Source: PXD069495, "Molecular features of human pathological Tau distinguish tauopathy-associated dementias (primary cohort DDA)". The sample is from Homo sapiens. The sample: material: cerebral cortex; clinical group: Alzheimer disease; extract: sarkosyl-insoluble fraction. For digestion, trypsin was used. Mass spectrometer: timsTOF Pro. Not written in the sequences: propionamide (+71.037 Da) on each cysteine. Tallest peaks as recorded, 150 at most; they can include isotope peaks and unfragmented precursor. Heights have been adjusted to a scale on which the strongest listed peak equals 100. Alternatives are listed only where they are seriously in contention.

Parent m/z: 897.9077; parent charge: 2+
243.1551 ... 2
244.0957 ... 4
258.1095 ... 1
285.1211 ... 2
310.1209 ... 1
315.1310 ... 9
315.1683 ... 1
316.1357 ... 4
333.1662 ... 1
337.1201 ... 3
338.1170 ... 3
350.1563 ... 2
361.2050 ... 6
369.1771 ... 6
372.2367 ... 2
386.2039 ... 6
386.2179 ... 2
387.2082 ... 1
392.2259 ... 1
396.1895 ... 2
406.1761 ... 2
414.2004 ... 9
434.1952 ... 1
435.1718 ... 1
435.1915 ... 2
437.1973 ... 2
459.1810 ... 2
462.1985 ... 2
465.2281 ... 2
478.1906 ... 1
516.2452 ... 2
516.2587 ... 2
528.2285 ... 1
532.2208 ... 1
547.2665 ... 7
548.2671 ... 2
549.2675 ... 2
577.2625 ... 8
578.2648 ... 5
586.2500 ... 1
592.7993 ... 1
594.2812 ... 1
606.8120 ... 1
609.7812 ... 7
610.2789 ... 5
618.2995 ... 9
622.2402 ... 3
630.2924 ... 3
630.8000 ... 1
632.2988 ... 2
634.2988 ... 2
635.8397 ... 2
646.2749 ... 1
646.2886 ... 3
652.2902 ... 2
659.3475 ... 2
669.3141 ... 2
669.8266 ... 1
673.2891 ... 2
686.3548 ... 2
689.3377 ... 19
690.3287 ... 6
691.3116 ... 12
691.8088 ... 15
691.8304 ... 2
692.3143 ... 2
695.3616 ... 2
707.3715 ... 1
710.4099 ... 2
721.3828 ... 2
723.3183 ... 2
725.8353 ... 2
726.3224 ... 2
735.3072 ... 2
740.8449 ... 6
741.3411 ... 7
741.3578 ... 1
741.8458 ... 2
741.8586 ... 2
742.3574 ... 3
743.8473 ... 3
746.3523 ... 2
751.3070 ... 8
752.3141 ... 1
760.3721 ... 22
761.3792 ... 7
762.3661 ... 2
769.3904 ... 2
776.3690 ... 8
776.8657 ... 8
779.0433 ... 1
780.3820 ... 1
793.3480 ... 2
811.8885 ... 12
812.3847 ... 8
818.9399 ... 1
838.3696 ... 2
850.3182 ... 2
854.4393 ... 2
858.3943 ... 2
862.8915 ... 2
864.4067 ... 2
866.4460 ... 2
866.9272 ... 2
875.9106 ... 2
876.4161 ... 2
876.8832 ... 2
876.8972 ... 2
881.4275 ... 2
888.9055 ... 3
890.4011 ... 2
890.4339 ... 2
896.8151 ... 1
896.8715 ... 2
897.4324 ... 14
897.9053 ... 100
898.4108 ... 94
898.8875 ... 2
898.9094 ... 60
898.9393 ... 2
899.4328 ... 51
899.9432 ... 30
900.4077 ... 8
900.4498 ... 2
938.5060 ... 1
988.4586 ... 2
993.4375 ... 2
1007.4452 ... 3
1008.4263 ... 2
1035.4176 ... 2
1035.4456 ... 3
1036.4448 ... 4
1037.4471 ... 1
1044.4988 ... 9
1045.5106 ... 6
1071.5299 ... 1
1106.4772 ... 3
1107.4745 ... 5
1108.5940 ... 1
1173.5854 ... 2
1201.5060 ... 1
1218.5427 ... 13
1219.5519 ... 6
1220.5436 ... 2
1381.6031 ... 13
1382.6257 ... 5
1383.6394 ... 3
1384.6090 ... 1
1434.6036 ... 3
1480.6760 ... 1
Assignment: GDAAVYCFHAAAGEWR
Estimated confidence: high
PTMs: only the fixed ones | Precursor mass error: +3.6 ppm | Bond coverage: 11 of 15 | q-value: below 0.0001 | Protein: Kelch repeat and BTB domain-containing protein 11 (KBTBD11, O94819) | Residues: 323-338 | Organism: Homo sapiens | Observed mass: 1793.801 Da | Residues the ladder does not order: G1-D2, F8-H9, G13-E14, W15-R16
Annotation:
| m/z | ion |
|---|---|
| 244.0957 | b3 |
| 258.1095 | internal DAA |
| 310.1209 | internal YC-CO |
| 315.1310 | b4 |
| 316.1357 | b4 13C |
| 338.1170 | internal YC |
| 361.2050 | y2 |
| 386.2039 | a5 |
| 387.2082 | a5 13C |
| 396.1895 | b5-H2O |
| 414.2004 | b5 |
| 459.1810 | internal CFH |
| 547.2665 | y4 |
| 548.2671 | y4 13C |
| 549.2675 | a6 |
| 577.2625 | b6 |
| 578.2648 | b6 13C |
| 609.7812 | y10 2+ |
| 610.2789 | y10 2+ 13C |
| 618.2995 | y5 |
| 689.3377 | y6 |
| 691.3116 | y11 2+ |
| 691.8088 | y11 2+ 13C |
| 692.3143 | y11 2+ 13C2 |
| 723.3183 | a7 |
| 740.8449 | y12 2+ |
| 741.3411 | y12 2+ 13C |
| 741.8458 | y12 2+ 13C2 |
| 742.3574 | y7-H2O |
| 751.3070 | b7 |
| 752.3141 | b7 13C |
| 760.3721 | y7 |
| 761.3792 | y7 13C |
| 776.3690 | y13 2+ |
| 776.8657 | y13 2+ 13C |
| 811.8885 | y14 2+ |
| 812.3847 | y14 2+ 13C |
| 888.9055 | prec-H2O 2+ |
| 897.9053 | prec 2+ |
| 898.4108 | prec 2+ 13C |
| 898.9094 | prec 2+ 13C2 |
| 1007.4452 | a9 |
| 1035.4456 | b9 |
| 1036.4448 | b9 13C |
| 1037.4471 | b9 13C2 |
| 1044.4988 | y9 |
| 1045.5106 | y9 13C |
| 1106.4772 | b10 |
| 1201.5060 | y10-NH3 |
| 1218.5427 | y10 |
| 1219.5519 | y10 13C |
| 1381.6031 | y11 |
| 1434.6036 | b14 |
| 1480.6760 | y12 |